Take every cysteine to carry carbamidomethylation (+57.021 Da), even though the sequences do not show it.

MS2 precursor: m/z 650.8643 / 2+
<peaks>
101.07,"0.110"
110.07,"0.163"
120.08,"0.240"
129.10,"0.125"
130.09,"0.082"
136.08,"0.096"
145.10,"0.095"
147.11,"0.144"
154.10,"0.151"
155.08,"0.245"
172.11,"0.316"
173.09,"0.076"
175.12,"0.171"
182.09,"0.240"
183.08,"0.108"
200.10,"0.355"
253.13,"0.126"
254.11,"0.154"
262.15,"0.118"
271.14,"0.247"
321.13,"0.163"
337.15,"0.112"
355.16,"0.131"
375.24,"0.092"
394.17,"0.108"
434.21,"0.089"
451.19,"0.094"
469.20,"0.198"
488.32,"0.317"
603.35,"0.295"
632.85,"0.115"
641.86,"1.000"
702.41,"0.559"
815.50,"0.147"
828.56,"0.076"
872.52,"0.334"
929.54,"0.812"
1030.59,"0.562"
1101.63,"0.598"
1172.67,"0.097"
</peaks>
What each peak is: 101.07 (a1) | 145.10 (internal AT-CO) | 155.08 (internal AT-H2O) | 172.11 (a2) | 173.09 (internal AT) | 175.12 (y1) | 182.09 (b2-H2O) | 183.08 (b2-NH3) | 200.10 (b2) | 253.13 (b3-H2O) | 254.11 (b3-NH3) | 262.15 (y2) | 271.14 (b3) | 355.16 (b4-NH3) | 375.24 (y3) | 469.20 (b6-NH3) | 488.32 (y4) | 603.35 (y5) | 641.86 (prec-H2O 2+) | 702.41 (y6) | 815.50 (y7) | 872.52 (y8) | 929.54 (y9) | 1030.59 (y10) | 1101.63 (y11) | 1172.67 (y12)
ID: QAATGGIVDLLSR
Posterior probability: 0.99
PTMs: none
Formula: C55H97N17O19
Monoisotopic mass: 1299.7147 Da
Explained intensity: 81%
Bonds covered: 12 of 12
Protein: Envoplakin (EVPL, Q92817)
Protein positions: 1862-1874
Precursor neutral mass: 1299.714 Da
Order not fixed by the main ion series: none

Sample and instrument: organism=Homo sapiens. Experimental condition: material: saliva; clinical group: healthy; fraction: 7. Fragmentation | HCD.